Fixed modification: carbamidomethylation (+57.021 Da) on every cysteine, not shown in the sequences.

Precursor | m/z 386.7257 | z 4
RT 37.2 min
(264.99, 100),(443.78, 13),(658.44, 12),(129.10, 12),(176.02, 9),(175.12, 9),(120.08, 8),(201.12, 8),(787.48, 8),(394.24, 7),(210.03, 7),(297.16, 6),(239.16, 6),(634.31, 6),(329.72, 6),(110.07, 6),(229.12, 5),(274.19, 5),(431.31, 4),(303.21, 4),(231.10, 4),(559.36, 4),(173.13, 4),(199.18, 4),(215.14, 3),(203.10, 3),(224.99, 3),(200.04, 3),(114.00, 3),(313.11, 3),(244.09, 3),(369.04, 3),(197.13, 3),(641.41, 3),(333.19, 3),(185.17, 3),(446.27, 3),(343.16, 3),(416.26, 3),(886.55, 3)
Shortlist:
- ITENSIVENLKKR, 0.99
Bonds covered: 7 of 12
Protein match: Unconventional myosin-Ie (MYO1E, Q12965)
Protein positions: 30-42
Protein's organism: Homo sapiens
Precursor neutral mass: 1542.874 Da
Stretches of unproven order: I1-T2, E3-I6, N9-L10
Fragment matches: y(7) 2+ = 443.78, y(5) = 658.44, y(1) = 175.12, y(6) = 787.48, y(6) 2+ = 394.24, y(5) 2+ = 329.72, y(3) = 431.31, y(2) = 303.21, b(2) = 215.14, b(2)-H2O = 197.13, y(5)-NH3 = 641.41, VEN internal = 343.16, y(7) = 886.55

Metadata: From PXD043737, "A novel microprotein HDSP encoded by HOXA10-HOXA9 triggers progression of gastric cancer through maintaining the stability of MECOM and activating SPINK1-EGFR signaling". Organism(s): Homo sapiens. Proteolysis was carried out with trypsin. MS instrument: Q Exactive HF | fragmentation: HCD.